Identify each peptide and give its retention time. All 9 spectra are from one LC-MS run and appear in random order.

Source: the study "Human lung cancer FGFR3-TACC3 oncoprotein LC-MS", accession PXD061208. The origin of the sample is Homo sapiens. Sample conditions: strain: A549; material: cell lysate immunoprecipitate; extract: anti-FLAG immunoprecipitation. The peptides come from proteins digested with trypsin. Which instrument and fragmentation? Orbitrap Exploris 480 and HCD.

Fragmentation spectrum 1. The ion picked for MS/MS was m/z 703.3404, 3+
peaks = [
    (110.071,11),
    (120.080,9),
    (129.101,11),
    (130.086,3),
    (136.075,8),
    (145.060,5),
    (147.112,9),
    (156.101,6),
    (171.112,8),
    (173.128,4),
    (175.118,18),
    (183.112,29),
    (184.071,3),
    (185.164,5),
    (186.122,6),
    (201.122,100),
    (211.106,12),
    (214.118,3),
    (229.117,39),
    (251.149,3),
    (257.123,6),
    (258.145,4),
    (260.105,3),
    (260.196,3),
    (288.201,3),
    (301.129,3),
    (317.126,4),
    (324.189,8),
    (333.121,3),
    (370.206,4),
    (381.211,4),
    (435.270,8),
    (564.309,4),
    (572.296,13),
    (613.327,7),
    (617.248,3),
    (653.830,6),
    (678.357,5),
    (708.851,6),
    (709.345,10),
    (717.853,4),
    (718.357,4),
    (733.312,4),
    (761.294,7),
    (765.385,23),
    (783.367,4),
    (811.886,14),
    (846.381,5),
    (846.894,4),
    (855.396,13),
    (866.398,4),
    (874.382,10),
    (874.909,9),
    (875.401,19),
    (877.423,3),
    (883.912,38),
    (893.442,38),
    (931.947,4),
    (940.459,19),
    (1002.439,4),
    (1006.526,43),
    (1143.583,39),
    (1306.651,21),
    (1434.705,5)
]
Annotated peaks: y(1) = 175.118, y(2) = 288.201, y(3) = 435.270, y(4) = 564.309, y(5) = 678.357, y(6) = 765.385, y(7) = 893.442, y(8) = 1006.526, y(9) = 1143.583, y(9)^2 = 572.296, y(10) = 1306.651, y(10)^2 = 653.830, y(11) = 1434.705, y(11)^2 = 717.853, y(13)^2 = 811.886, y(14)^2 = 855.396, y(15)^2 = 883.912, y(16)^2 = 940.459, b(2) = 229.117, y(11)-H2O^2 = 708.851, y(11)-NH3^2 = 709.345, y(14)-NH3^2 = 846.894, y(15)-H2O^2 = 874.909, y(15)-NH3^2 = 875.401, y(16)-NH3^2 = 931.947, b(2)-H2O = 211.106, b(3)-H2O = 324.189, b(4)-H2O = 381.211, a(2) = 201.122, int(GS) = 145.060, int(LG) = 171.112, int(HL) = 251.149, int(LGS) = 258.145, int(MQ) = 260.105, int(YH) = 301.129, int(GMQ) = 317.126, int(GSGM) = 333.121, Imm-H = 110.071, Imm-F = 120.080, Imm-Y = 136.075, y(11)^2 M+1 = 718.357
Leading candidate: EVLGSGMQYHLQSNEFLR
How sure: 0.99
RT: 42.8 min

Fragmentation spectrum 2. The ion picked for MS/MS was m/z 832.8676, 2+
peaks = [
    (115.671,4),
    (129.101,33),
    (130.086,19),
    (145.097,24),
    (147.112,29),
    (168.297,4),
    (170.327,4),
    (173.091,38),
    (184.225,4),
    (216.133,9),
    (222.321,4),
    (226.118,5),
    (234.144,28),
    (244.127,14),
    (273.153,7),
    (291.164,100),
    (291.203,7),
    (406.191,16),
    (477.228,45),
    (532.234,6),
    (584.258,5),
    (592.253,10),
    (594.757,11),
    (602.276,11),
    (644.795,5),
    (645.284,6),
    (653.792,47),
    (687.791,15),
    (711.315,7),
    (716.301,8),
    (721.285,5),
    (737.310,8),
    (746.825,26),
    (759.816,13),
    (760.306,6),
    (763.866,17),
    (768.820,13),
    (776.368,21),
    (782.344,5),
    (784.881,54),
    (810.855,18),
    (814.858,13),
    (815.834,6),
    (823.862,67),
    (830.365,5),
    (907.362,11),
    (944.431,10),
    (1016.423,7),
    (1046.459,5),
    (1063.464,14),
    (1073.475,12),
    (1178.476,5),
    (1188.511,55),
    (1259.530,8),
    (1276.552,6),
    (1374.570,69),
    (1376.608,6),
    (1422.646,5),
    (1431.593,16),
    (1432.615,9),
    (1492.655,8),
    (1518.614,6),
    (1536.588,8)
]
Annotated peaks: y(1) = 147.112, y(2) = 234.144, y(3) = 291.164, y(4) = 406.191, y(5) = 477.228, y(6) = 592.253, y(7) = 721.285, y(9) = 907.362, y(10) = 1063.464, y(10)^2 = 532.234, y(11) = 1178.476, y(12)^2 = 653.792, y(13)^2 = 711.315, y(14) = 1492.655, y(14)^2 = 746.825, y(15)^2 = 782.344, b(2) = 173.091, b(3) = 244.127, b(6) = 602.276, b(9) = 944.431, b(10) = 1073.475, b(11) = 1188.511, b(11)^2 = 594.757, b(12) = 1259.530, b(13) = 1374.570, b(13)^2 = 687.791, b(14) = 1431.593, b(14)^2 = 716.301, b(15) = 1518.614, b(15)^2 = 759.816, y(1)-H2O = 129.101, y(1)-NH3 = 130.086, y(3)-H2O = 273.153, y(12)-H2O^2 = 644.795, y(12)-NH3^2 = 645.284, b(3)-H2O = 226.118, b(6)-H2O = 584.258, a(2) = 145.097, a(3) = 216.133, precursor-H2O^2 = 823.862
Leading candidate: TAADKDRGEEDADGSK
How sure: 0.99
RT: 10.6 min

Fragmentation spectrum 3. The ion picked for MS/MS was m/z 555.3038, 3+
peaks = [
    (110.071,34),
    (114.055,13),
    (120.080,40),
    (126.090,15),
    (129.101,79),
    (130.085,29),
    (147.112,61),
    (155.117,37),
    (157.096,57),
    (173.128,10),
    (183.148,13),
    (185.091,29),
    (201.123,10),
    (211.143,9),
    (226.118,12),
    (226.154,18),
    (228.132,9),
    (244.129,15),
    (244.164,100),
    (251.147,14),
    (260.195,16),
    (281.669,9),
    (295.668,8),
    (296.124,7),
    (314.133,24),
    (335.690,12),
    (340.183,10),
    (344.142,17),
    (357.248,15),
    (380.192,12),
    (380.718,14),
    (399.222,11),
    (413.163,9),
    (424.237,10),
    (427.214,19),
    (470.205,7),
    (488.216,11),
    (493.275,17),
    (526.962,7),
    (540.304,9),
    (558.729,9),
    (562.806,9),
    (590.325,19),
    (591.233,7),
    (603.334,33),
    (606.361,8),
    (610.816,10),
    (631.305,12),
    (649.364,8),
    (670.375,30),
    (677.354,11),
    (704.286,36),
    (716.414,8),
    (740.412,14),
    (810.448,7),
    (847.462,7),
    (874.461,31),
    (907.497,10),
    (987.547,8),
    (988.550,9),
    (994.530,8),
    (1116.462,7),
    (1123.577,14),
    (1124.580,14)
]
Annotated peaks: y(1) = 147.112, y(2) = 244.164, y(3) = 357.248, y(6) = 670.375, y(6)^2 = 335.690, y(8) = 874.461, y(9) = 987.547, y(10)^2 = 562.806, y(13)^2 = 740.412, b(2) = 185.091, b(4) = 427.214, b(5) = 540.304, b(6) = 677.354, b(8) = 847.462, b(8)^2 = 424.237, b(9) = 994.530, y(1)-H2O = 129.101, y(1)-NH3 = 130.085, y(2)-H2O = 226.154, a(2) = 157.096, a(4) = 399.222, a(6) = 649.364, int(PL-CO) = 183.148, int(PL) = 211.143, int(LH) = 251.147, int(PTD-H2O) = 296.124, int(PTD) = 314.133, int(PLE) = 340.183, int(ELH) = 380.192, int(LELH) = 493.275, int(PLELH) = 590.325, Imm-H = 110.071, Imm-F = 120.080, y(9) M+1 = 988.550
Leading candidate: SPLELHIGFPTDIPK
How sure: 0.98
RT: 49.1 min

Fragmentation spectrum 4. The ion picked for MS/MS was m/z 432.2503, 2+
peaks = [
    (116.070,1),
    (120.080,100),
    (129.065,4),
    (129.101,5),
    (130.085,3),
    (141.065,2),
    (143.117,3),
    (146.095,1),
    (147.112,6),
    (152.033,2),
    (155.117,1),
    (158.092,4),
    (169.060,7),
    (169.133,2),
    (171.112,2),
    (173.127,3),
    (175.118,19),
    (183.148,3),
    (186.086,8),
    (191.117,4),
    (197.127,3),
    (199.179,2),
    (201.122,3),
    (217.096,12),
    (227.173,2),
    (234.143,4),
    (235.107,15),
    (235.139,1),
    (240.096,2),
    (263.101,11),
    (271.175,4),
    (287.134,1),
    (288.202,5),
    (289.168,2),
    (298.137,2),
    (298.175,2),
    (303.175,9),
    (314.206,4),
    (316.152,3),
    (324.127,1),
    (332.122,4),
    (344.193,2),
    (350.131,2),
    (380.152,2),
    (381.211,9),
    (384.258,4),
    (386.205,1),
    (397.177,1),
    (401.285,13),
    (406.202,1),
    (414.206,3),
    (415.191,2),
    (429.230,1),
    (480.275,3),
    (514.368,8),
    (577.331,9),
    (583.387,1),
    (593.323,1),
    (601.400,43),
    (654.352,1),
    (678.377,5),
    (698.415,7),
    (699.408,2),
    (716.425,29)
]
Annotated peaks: y(1) = 175.118, y(2) = 288.202, y(3) = 401.285, y(4) = 514.368, y(5) = 601.400, y(6) = 716.425, b(2) = 263.101, b(3) = 350.131, y(1)-NH3 = 158.092, y(2)-NH3 = 271.175, y(3)-NH3 = 384.258, y(5)-H2O = 583.387, y(6)-H2O = 698.415, b(3)-H2O = 332.122, a(2) = 235.107, int(SL-CO) = 173.127, int(LL-CO) = 199.179, int(SL) = 201.122, int(LL) = 227.173, int(SLL) = 314.206, int(DSLL) = 429.230, Imm-F = 120.080
Leading candidate: FDSLLLR
How sure: 0.99
RT: 40.1 min

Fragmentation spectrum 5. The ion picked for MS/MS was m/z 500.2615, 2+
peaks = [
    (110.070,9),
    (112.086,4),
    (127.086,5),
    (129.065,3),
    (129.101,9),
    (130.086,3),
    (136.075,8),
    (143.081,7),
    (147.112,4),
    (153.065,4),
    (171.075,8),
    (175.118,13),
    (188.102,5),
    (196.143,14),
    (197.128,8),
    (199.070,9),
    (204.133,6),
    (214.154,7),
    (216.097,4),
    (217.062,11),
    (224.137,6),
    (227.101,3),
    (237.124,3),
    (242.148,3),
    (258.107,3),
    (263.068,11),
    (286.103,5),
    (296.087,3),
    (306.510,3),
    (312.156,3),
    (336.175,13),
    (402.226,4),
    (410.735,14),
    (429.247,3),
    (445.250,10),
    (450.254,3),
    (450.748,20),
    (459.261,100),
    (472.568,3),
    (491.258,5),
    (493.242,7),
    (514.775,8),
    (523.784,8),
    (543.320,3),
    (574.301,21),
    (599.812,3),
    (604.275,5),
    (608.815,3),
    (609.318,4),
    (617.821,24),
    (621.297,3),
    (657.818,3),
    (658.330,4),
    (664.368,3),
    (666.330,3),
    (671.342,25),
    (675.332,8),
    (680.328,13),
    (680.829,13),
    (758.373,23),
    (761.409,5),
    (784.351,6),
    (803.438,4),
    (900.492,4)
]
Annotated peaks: y(1) = 175.118, y(4) = 445.250, y(6) = 671.342, y(6)^2 = 336.175, y(7) = 758.373, b(2) = 242.148, b(2)-H2O = 224.137, b(3)-NH3 = 312.156, a(2) = 214.154, precursor-H2O^2 = 491.258, Imm-R-NH3 = 112.086
Leading candidate: QLSPEAQAR
How sure: 0.99
RT: 17.5 min

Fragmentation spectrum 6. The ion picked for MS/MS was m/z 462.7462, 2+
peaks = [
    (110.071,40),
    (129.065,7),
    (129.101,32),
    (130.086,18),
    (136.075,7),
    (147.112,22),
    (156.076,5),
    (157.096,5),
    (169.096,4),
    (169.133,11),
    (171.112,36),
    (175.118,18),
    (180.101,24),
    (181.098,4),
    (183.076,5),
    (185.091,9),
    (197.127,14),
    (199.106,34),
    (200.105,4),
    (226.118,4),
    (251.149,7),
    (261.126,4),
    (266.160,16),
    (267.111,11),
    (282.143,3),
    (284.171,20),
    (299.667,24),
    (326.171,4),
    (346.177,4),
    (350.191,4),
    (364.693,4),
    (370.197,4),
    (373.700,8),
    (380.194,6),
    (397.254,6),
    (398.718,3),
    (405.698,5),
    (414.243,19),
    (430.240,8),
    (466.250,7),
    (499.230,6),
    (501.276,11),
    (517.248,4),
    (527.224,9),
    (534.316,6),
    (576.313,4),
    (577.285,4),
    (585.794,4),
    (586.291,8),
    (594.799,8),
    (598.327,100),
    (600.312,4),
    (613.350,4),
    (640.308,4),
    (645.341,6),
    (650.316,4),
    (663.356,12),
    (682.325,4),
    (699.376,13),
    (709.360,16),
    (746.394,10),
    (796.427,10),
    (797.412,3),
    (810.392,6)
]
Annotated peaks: y(1) = 175.118, y(4) = 414.243, y(5) = 501.276, y(6) = 598.327, y(6)^2 = 299.667, y(7) = 699.376, y(7)^2 = 350.191, y(8) = 796.427, y(8)^2 = 398.718, b(2) = 129.065, b(3) = 226.118, int(PSP) = 282.143
Leading candidate: GAPTPSPAAR
How sure: 0.99
RT: 16.1 min

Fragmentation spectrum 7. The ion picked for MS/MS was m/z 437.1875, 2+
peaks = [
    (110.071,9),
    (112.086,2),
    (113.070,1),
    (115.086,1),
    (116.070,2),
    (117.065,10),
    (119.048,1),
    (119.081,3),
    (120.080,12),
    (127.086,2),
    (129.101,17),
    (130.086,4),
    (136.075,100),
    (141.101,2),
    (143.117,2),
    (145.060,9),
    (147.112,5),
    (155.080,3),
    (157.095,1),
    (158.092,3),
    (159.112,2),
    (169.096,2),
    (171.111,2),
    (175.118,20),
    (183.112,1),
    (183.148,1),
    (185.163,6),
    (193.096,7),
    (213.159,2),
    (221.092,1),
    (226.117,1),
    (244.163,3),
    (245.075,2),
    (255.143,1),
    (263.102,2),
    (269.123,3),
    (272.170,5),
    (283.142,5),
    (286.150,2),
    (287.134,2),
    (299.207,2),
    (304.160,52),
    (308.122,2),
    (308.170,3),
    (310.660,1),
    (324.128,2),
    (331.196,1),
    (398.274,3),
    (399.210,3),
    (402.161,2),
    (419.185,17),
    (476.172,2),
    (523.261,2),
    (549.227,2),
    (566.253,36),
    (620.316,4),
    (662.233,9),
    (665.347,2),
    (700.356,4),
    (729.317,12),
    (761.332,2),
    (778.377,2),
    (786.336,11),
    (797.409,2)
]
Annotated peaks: y(1) = 175.118, y(2) = 304.160, y(3) = 419.185, y(4) = 566.253, y(5) = 729.317, y(6) = 786.336, b(2) = 145.060, b(3) = 308.122, y(1)-NH3 = 158.092, y(2)-H2O = 286.150, y(2)-NH3 = 287.134, y(3)-NH3 = 402.161, y(4)-NH3 = 549.227, a(2) = 117.065, int(GY-CO) = 193.096, int(GY) = 221.092, int(DE) = 245.075, int(FD) = 263.102, Imm-R-NH3 = 112.086, Imm-F = 120.080, Imm-Y = 136.075
Leading candidate: SGYFDER
How sure: 0.99
RT: 24.2 min

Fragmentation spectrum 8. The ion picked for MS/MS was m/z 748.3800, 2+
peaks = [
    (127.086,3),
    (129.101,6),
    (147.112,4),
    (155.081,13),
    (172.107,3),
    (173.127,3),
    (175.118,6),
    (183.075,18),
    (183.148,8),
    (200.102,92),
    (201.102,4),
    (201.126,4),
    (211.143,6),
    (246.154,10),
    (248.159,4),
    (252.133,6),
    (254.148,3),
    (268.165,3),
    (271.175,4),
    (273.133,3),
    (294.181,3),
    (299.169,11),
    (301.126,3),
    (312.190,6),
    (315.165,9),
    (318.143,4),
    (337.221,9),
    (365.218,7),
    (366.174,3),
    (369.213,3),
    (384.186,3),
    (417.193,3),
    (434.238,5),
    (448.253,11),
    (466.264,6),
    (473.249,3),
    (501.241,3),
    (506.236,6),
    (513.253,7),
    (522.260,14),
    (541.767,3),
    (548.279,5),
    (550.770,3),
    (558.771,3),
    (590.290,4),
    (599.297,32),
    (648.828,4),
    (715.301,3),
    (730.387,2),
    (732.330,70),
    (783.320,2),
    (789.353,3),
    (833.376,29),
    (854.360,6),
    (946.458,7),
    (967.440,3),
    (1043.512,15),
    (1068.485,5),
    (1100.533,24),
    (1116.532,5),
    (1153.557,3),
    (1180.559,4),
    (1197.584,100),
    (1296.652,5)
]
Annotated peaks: y(1) = 175.118, y(2) = 246.154, y(4) = 506.236, y(6) = 732.330, y(7) = 833.376, y(7)^2 = 417.193, y(8) = 946.458, y(9) = 1043.512, y(9)^2 = 522.260, y(10) = 1100.533, y(10)^2 = 550.770, y(11) = 1197.584, y(11)^2 = 599.297, y(12) = 1296.652, y(12)^2 = 648.828, b(2) = 200.102, b(3) = 299.169, y(6)-NH3 = 715.301, y(9)-H2O^2 = 513.253, y(10)-H2O^2 = 541.767, y(11)-NH3 = 1180.559, y(11)-H2O^2 = 590.290, b(2)-NH3 = 183.075, a(2) = 172.107, a(3) = 271.175, int(PG-CO) = 127.086, int(PG) = 155.081, int(PL-CO) = 183.148, int(PL) = 211.143, int(PGP) = 252.133, int(VPG) = 254.148, int(GPL) = 268.165, int(PLT-H2O) = 294.181, int(PLT) = 312.190, int(PGPL) = 365.218, int(GPLT) = 369.213, int(PGPLT) = 466.264
Leading candidate: AQVPGPLTPEMEAR
How sure: 0.99
RT: 36.3 min

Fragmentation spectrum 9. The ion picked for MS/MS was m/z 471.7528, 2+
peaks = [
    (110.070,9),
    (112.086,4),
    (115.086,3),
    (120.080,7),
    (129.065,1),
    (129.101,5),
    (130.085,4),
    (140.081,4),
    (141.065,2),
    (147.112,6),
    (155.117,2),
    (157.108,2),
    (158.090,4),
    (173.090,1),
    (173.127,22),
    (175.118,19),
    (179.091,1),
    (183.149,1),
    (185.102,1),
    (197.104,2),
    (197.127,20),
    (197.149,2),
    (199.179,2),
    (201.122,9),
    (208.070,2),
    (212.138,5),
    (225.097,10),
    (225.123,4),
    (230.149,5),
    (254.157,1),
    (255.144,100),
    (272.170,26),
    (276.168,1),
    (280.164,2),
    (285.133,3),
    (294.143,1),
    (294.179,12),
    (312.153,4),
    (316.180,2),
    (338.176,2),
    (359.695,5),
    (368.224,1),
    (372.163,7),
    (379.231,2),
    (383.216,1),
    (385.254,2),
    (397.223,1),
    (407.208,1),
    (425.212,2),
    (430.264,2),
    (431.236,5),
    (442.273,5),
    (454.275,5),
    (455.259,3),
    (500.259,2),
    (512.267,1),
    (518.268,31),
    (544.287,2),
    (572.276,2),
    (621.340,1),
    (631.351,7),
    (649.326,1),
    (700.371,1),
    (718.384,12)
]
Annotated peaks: y(1) = 147.112, y(2) = 294.179, y(3) = 431.236, y(4) = 518.268, y(5) = 631.351, y(5)^2 = 316.180, y(6) = 718.384, y(6)^2 = 359.695, b(2) = 225.123, b(3) = 312.153, b(5) = 512.267, b(6) = 649.326, y(1)-H2O = 129.101, y(1)-NH3 = 130.085, y(2)-H2O = 276.168, y(4)-H2O = 500.259, y(6)-H2O = 700.371, b(3)-H2O = 294.143, a(2) = 197.127, int(SHF) = 372.163, int(SISH) = 425.212, Imm-H = 110.070, Imm-F = 120.080
Leading candidate: [Gln->pyro-Glu]-QLSISHFK
How sure: 0.99
RT: 36.5 min